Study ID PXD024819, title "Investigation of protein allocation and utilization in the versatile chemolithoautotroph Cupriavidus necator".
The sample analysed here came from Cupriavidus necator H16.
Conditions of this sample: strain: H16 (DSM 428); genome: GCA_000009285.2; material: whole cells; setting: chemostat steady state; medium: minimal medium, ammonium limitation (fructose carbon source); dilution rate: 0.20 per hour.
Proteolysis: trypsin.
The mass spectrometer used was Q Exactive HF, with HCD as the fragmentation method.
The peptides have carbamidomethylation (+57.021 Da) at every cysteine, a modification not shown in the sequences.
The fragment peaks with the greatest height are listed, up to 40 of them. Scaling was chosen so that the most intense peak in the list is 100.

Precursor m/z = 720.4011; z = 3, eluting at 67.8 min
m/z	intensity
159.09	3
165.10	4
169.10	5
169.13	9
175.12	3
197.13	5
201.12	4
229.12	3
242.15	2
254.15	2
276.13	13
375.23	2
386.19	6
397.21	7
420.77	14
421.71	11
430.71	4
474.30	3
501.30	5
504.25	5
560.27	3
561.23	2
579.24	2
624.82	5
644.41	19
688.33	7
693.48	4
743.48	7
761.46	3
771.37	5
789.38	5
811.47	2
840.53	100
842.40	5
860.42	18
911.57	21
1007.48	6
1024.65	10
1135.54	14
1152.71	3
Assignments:
175.12  y1
375.23  y3
474.30  y4
644.41  y6
743.48  y7
840.53  y8
420.77  y8++
911.57  y9
1024.65  y10
1152.71  y11
169.10  b2
397.21  b4
560.27  b5
688.33  b6
789.38  b7
860.42  b8
1007.48  b9
1135.54  b10
771.37  b7-H2O
842.40  b8-H2O
169.13  PV-CO internal
197.13  PV internal
201.12  LS internal
229.12  ID internal
242.15  QL internal
254.15  PVG internal
276.13  FQ internal
Match: PAIDYQTAFQLAPVGLVLSR - very high, 99%
Mods: none
Intensity explained: 84%
Source protein: PAS and helix-turn-helix domain-containing protein (H16_A1330, Q0KC01)
Protein positions: 2-21
Organism: Cupriavidus necator
Measured neutral mass: 2158.181 Da
Residues whose order the peaks leave open: P1-A2, I3-D4, G15-L16, L18-S19